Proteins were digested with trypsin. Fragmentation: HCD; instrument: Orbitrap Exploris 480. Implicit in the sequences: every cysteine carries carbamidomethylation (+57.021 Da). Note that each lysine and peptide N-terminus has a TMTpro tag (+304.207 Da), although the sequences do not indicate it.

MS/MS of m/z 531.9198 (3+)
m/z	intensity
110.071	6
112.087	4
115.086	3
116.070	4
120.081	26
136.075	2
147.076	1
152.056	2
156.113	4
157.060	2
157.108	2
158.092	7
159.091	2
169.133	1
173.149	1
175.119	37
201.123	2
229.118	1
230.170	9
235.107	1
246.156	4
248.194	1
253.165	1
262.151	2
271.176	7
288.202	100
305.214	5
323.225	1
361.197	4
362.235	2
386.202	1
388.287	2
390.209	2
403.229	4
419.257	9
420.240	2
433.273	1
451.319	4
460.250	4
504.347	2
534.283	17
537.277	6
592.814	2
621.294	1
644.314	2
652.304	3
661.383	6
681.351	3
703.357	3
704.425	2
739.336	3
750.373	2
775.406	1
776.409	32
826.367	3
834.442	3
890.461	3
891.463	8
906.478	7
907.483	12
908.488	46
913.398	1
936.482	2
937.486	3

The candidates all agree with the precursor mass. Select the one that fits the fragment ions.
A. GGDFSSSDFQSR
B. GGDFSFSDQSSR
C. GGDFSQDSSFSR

GGDFSSSDFQSR (A).

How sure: high
Ions assigned:
175.12 → y(1) +R
262.15 → y(2) +S
390.21 → y(3) +Q
537.28 → y(4) +F
652.30 → y(5) +D
739.34 → y(6) +S
826.37 → y(7) +S
913.40 → y(8) +S
362.24 → b(1) +G
419.26 → b(2) +G
534.28 → b(3) +D
681.35 → b(4) +F
157.11 → y(1)-H2O
158.09 → y(1)-NH3
750.37 → b(5)-H2O
112.09 → immonium R-NH3
120.08 → immonium F
305.21 → intact tag